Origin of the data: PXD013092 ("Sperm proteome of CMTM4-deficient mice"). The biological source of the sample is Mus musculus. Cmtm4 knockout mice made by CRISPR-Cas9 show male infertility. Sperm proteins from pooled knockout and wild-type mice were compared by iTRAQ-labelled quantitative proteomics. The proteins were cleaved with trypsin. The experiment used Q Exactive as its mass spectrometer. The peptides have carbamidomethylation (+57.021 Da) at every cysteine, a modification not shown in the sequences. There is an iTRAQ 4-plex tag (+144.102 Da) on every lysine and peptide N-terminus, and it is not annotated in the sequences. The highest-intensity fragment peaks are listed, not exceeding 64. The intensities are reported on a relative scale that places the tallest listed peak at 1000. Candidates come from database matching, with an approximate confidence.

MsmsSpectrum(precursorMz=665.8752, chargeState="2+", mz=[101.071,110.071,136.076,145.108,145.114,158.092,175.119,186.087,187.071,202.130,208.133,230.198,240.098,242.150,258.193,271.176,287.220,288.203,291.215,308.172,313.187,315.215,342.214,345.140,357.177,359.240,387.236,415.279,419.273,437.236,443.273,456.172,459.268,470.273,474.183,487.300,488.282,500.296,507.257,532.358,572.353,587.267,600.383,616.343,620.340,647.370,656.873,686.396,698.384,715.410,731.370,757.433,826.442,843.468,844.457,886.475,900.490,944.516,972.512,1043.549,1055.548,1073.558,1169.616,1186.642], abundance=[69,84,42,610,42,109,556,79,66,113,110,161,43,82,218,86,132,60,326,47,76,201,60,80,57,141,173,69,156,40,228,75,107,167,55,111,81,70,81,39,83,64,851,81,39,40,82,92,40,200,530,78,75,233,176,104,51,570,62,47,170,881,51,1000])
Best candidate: IETQDIQALR
Estimated probability: 99%
Could also be: n/a
Chemical formula: C54[13C]3H99N16[15N]O19 | Monoisotopic mass: 1329.7374 Da | Explained intensity: 65% | Bond coverage: 9 of 9 | Protein: NAD-dependent malic enzyme, mitochondrial (Me2, Q99KE1) | Residues: 58-67 | Organism: Mus musculus | Precursor neutral mass: 1329.736 Da
Peak assignments:
175.119  y1
288.203  y2
359.240  y3
487.300  y4
600.383  y5
715.410  y6
843.468  y7
944.516  y8
1073.558  y9
258.193  b1
387.236  b2
488.282  b3
616.343  b4
731.370  b5
844.457  b6
972.512  b7
1043.549  b8
158.092  y1-NH3
271.176  y2-NH3
342.214  y3-NH3
698.384  y6-NH3
1055.548  y9-H2O
470.273  b3-H2O
826.442  b6-H2O
230.198  a1
656.873  parent-H2O++
242.150  IQ internal
313.187  IQA internal
345.140  TQD internal
357.177  QDI internal
474.183  ETQD internal
101.071  Q immonium
145.108  whole tag